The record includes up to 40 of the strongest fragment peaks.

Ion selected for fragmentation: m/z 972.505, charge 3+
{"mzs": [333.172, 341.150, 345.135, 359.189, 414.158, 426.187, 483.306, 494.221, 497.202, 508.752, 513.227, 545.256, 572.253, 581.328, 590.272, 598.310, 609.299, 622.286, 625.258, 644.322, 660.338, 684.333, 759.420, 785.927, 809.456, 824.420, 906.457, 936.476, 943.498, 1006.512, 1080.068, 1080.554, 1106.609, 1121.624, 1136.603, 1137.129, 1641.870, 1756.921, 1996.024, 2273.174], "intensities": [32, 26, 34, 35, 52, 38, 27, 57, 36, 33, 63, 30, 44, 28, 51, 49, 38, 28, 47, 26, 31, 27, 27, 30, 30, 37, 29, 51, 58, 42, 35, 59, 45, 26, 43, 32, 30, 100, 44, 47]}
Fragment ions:
494.221	y4
625.258	y5
936.476	y8
1006.512	y20^2+
1080.068	y21^2+
1136.603	y22^2+
545.256	b5
644.322	b6
359.189	y3-CH4SO
660.338	y6-CH4SO
2273.174	b23-H2O
1137.129	b23-H2O^2+
Putative peptide: LSDQTVLFQGAGEAALGIAHLVVMAM(ox)EK (confidence 80%); else LSDQTVLFQGAGEAALGIAHLVVM(ox)AMEK (confidence 5%)
Positional isomers that this scan does not fully resolve.
Source protein: NADP-dependent malic enzyme (Me1, P06801)
Protein's organism: Mus musculus

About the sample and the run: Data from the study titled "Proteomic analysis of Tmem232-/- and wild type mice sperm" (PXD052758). Source organism: Mus musculus. Conditions of this sample: material: sperm from caudal epididymis; time: 8 weeks old; multiplexed genotypes: Tmem232 knockout and wild type. Peptides were generated by digestion with trypsin. The spectra were recorded on timsTOF Pro. Fragment peaks have been charge-reduced to 1+ wherever their charge could be determined.